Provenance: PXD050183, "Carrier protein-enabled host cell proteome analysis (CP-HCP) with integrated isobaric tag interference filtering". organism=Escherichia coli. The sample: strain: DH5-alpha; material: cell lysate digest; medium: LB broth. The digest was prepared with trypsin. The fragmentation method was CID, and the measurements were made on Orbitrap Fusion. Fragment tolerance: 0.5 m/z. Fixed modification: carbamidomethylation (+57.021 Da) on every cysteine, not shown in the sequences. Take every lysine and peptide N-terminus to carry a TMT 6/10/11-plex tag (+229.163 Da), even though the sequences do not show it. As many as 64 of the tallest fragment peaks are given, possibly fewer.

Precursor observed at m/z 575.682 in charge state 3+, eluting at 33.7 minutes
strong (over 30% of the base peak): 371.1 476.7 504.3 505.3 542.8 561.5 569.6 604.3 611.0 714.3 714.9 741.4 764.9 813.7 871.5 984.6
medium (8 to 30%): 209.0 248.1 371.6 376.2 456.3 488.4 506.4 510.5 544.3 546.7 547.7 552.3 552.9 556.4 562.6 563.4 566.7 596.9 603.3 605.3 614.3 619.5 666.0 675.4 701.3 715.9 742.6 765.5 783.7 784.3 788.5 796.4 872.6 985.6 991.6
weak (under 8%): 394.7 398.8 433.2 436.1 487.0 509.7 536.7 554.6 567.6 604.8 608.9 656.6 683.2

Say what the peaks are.
- y4^2 or y8^3, 371.1
- y1, 376.2
- b6-H2O^2, 398.8
- b7^2, 436.1
- y6^2, 456.3
- y2, 505.3
- y2 isotope, 506.4
- b9-H2O^2, 552.3
- y8^2, 556.4
- b9^2, 561.5
- precursor-H2O^3, 569.6
- y3, 604.3
- b10^2, 611.0
- b4, 614.3
- y10^2, 656.6
- b11^2, 675.4
- b5, 701.3
- y4, 741.4
- y4 isotope, 742.6
- b6-H2O, 796.4
- b7, 871.5
- b7 isotope, 872.6
- b8, 984.6
- b8 isotope, 985.6

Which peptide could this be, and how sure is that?
AIAESIGIHVEK (confidence 99%)

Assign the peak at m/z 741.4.
The ion at m/z 741.4 is y4, corresponding to the last 4 residues (HVEK), charge 1+.

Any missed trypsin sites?
No.

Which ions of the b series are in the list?
b4, b5, b7, b8, b9, b10 and b11.